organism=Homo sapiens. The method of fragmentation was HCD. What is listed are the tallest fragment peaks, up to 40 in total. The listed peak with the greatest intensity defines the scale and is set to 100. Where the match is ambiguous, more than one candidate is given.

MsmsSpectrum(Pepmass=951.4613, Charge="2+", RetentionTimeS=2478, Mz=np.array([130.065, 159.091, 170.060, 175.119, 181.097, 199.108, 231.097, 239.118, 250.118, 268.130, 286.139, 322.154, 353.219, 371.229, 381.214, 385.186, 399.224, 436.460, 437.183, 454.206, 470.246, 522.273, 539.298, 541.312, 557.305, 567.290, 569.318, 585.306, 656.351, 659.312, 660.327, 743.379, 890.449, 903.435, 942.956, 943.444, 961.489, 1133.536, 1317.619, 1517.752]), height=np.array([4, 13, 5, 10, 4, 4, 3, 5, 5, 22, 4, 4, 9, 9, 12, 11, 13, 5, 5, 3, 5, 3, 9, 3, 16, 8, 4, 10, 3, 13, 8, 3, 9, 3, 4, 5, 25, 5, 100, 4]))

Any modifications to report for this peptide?
Negative.

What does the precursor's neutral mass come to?
Result 1900.908 Da; calc: (m/z − 1.00728) × 2.

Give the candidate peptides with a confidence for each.
WPTSLPSGDAFSSVGTHR [near certain, 99%]

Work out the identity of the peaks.
159.091 = imm. W, 175.119 = y1, 181.097 = int(PT-H2O), 199.108 = int(PT), 268.130 = int(PTS-H2O), 286.139 = int(PTS), 385.186 = b3, 399.224 = int(PTSL), 454.206 = b4-H2O, 470.246 = y4, 567.290 = b5-H2O, 569.318 = y5, 585.306 = b5, 656.351 = y6, 659.312 = y13++, 743.379 = y7, 890.449 = y8, 942.956 = prec-NH3++, 961.489 = y9, 1133.536 = y11, 1317.619 = y13, 1517.752 = y15